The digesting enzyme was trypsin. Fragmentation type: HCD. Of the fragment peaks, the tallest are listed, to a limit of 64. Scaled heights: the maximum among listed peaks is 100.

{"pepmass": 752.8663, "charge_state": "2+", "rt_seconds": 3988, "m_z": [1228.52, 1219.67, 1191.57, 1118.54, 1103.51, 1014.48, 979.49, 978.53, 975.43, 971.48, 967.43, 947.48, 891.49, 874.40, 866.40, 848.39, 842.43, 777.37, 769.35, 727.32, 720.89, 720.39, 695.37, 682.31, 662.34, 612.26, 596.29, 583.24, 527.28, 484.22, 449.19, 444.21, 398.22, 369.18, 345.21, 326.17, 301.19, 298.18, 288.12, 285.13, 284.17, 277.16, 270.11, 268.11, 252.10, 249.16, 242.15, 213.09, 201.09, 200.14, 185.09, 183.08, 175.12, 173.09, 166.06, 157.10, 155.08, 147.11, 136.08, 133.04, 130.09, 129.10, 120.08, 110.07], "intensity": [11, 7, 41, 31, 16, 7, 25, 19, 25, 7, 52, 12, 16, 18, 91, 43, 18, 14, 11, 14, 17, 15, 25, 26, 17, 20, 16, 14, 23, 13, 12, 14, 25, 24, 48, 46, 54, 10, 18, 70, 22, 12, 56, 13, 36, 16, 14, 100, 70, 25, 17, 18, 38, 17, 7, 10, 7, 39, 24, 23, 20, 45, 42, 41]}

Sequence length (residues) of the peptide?
The peptide is 14 residues long.

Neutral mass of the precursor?
Using (m/z − 1.00728) × 2, the mass is 1503.718 Da.

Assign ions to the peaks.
{"y1 +K": 147.11, "y2 +H": 284.17, "y6": 682.31, "y7 +S": 769.35, "y8 +P": 866.40, "y9 +L": 979.49, "y11 +PD": 1191.57, "y11^2": 596.29, "b2 +EA": 201.09, "y1-H2O": 129.10, "y1-NH3": 130.09, "y8-H2O": 848.39, "b2-H2O": 183.08, "a2": 173.09, "internal LPS": 298.18, "internal LPD": 326.17, "imm. H": 110.07}

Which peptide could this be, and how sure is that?
EALPDLPSPDADHK [firm]

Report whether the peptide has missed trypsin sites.
No.